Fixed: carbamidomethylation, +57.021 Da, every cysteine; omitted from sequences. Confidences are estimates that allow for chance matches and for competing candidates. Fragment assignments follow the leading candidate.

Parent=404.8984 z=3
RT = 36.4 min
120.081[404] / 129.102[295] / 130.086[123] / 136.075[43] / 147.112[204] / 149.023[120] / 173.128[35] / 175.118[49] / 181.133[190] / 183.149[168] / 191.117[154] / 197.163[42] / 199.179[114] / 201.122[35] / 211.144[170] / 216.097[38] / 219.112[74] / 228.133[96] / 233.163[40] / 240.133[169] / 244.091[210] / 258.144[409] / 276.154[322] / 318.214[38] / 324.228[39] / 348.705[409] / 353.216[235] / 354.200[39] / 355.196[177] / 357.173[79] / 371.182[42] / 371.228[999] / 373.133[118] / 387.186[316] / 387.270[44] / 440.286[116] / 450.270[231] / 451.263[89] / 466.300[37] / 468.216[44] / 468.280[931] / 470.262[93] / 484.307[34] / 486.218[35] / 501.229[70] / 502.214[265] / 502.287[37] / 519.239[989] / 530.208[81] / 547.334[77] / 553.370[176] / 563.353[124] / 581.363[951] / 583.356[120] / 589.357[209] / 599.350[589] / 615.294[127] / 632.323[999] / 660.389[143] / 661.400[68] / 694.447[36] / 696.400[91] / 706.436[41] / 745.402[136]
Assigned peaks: y1-H2O 129.102, y1-NH3 130.086, y1 147.112, int IP-CO 183.149, int IP 211.144, int NQ(+0.98)-CO 216.097, int LN 228.133, b2-H2O 240.133, int NQ(+0.98) 244.091, b2 258.144, y2 276.154, int IPL 324.228, b3-H2O 353.216, b3-NH3 354.200, int LNQ(+0.98) 357.173, b3 371.228, int NQ(+0.98)E 373.133, y3-H2O 387.186, a4 440.286, b4-H2O 450.270, b4 468.280, int LLNQ(+0.98) 470.262, int LNQ(+0.98)E 486.218, y4-H2O 501.229, y4-NH3 502.214, y4 519.239, a5 553.370, b5-H2O 563.353, b5 581.363, y5-NH3 615.294, y5 632.323, b6 694.447, y6 745.402
Interpretation: KEIPLLNQ(+0.98)EK
Certainty: likely
Competing matches: KEIPLLN(+0.98)QEK [unlikely]
Same sequence; the site is what is uncertain.

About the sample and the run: The sample was sourced from Homo sapiens. The proteins were cleaved with trypsin. The technique used to fragment the peptides was HCD.